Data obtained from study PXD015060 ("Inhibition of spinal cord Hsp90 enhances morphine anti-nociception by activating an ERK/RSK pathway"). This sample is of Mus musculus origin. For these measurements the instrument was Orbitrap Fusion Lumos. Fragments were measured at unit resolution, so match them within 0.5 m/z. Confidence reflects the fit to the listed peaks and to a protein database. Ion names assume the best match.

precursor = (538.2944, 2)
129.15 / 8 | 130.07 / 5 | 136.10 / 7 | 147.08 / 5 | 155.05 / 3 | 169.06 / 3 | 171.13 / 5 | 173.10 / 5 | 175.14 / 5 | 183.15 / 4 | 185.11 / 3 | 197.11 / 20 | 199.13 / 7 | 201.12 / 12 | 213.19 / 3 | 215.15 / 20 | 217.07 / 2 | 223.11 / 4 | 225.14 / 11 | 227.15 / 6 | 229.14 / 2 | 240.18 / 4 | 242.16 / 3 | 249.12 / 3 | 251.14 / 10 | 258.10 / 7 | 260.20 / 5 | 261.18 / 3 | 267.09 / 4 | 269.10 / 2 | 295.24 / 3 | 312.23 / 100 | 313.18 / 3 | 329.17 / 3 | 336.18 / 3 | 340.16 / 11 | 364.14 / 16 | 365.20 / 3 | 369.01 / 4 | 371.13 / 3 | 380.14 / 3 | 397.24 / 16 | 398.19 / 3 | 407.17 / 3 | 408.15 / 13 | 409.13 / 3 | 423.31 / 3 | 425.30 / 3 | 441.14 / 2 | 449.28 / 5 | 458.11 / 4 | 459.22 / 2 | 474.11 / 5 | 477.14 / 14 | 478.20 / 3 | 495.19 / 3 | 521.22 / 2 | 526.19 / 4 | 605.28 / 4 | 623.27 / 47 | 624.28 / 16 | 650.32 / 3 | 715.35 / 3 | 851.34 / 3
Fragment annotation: y1 (147.08) | y2 (260.20) | y3 (397.24) | y5 (623.27) | b2 (225.14) | b3 (340.16) | y1-H2O (129.15) | y2-H2O (242.16) | y5-H2O (605.28) | a2 (197.11) | a3 or y5^2 (312.23) | y3 13C (398.19) | y5 13C (624.28)
Match: (-17.03)-QLDLPEHLK
Match probability: 0.99
Molecular formula: C49H78N12O15
Theoretical neutral mass: 1074.5710 Da
Explained intensity: 50%
Bonds covered: 6 of 8
From protein: Riboflavin kinase (Rfk, Q8CFV9)
Species: Mus musculus
Precursor neutral mass: 1074.574 Da